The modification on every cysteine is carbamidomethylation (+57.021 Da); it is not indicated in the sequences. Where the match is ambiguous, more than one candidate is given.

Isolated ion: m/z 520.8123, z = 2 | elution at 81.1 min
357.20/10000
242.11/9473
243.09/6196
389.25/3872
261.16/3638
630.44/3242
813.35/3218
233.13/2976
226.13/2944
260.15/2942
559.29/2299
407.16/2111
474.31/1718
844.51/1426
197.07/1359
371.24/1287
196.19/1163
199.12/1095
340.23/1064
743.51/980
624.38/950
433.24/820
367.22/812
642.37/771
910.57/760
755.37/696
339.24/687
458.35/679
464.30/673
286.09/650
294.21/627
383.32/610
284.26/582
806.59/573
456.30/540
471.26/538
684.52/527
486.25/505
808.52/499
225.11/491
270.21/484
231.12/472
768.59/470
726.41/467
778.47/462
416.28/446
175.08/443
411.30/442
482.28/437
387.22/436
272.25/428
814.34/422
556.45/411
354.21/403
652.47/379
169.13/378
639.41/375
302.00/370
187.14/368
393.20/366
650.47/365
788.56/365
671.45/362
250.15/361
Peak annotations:
a2 169.13
y1 175.08
b2 197.07
a3 270.21
y2 272.25
y3-NH3 354.21
y3 371.24
a4 383.32
b4-H2O 393.20
b4 411.30
y4 458.35
b5-H2O 464.30
y9^2+ 471.26
b5 482.28
y5 559.29
y6 630.44
a7 642.37
b7-H2O 652.47
y7-NH3 726.41
y7 743.51
y8 844.51
Candidate: VPTIATSVPR (0.90)
Monoisotopic mass: 1039.6026 Da; Mass error: +7.2 ppm; Intensity explained: 21%; Bond coverage: 9 of 9; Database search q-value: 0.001; Stretches of unproven order: none

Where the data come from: The sample comes from Leishmania donovani. The sample: strain: HU3; material: promastigote cells; time: mid-logarithmic growth phase; medium: RPMI with 10% fetal bovine serum and hemin. Protease for the digest: trypsin. The data come from LTQ Orbitrap Velos. Fragments were measured at unit resolution, so match them within 0.5 m/z.